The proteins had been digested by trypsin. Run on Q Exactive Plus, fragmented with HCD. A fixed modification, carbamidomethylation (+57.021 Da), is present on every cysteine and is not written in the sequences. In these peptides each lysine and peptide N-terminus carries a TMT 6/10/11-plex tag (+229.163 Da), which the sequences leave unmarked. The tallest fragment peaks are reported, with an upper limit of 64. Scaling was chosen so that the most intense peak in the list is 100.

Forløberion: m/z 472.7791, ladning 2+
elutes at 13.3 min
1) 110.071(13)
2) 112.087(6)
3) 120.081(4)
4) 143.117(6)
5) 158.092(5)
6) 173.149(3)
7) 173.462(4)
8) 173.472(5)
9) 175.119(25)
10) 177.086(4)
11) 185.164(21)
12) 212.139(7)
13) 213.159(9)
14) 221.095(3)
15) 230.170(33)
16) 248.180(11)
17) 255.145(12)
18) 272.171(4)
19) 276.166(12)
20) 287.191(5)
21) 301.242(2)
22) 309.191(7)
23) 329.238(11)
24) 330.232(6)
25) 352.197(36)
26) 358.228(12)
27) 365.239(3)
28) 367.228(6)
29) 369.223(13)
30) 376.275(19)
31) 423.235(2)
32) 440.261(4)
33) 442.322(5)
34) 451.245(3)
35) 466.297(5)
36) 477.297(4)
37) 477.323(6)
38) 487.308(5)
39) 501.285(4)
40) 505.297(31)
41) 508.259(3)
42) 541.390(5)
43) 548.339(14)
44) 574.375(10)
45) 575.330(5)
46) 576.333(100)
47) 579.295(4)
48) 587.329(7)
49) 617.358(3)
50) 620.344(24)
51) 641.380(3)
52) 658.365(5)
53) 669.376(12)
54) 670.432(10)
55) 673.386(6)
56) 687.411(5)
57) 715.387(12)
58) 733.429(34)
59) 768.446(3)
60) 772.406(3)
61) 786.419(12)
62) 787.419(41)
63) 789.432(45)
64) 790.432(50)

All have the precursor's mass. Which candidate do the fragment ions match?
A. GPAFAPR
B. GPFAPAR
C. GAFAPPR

C.

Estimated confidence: secure, 99%
Ions assigned:
R-NH3 immonium 112.087
F immonium 120.081
y1-NH3 158.092
y1 175.119
tag ion 230.170
y2-NH3 255.145
y2 272.171
b1 287.191
a2 330.232
y3-NH3 352.197
b2 358.228
y3 369.223
y4-NH3 423.235
y4 440.261
a3 477.297
b3 505.297
a4 548.339
b4 576.333
y5 587.329
y6 658.365
b5 673.386